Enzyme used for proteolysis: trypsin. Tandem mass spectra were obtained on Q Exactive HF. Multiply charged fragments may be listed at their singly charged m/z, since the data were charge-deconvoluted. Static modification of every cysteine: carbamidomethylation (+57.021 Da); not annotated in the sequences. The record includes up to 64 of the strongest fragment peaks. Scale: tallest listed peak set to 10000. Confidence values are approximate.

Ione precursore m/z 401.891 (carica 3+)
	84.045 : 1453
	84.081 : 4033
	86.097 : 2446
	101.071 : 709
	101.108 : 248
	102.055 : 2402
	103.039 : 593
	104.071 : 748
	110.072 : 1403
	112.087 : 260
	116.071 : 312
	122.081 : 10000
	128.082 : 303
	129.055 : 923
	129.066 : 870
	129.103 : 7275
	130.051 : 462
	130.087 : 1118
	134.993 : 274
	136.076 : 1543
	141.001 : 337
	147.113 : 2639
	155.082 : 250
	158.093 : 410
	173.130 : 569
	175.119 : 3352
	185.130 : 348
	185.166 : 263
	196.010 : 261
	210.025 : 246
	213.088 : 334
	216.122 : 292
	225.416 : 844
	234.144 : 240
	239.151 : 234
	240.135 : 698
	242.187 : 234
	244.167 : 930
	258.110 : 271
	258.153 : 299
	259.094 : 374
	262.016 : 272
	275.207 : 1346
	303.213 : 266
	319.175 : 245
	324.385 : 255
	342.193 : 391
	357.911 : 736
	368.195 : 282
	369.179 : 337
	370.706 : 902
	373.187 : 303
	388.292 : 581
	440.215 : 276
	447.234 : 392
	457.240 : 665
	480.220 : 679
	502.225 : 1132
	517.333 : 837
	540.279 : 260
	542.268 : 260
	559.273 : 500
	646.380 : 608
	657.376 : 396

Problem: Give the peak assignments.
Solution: 147.11: y1+, 275.21: y2+, 388.29: y3+, 517.33: y4+, 646.38: y5+, 457.24: b4+, 129.10: y1-H2O+, 130.09: y1-NH3+, 239.15: b2-H2O+, 240.14: b2-NH3+, 368.20: b3-H2O+, 369.18: b3-NH3+, 440.22: b4-NH3+, 540.28: b5-H2O+, 101.11: a1+, 84.05: E-H2O immonium, 84.08: K-NH3 immonium, 86.10: L/I immonium, 101.07: Q immonium, 102.06: E immonium

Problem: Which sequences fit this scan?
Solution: KQEATEEIKK
Probability: 99%

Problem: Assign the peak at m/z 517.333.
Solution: Identity of m/z 517.333: y4+ - the last 4 residues (EIKK), charge 1+.

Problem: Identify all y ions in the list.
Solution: y1, y2, y3, y4 and y5.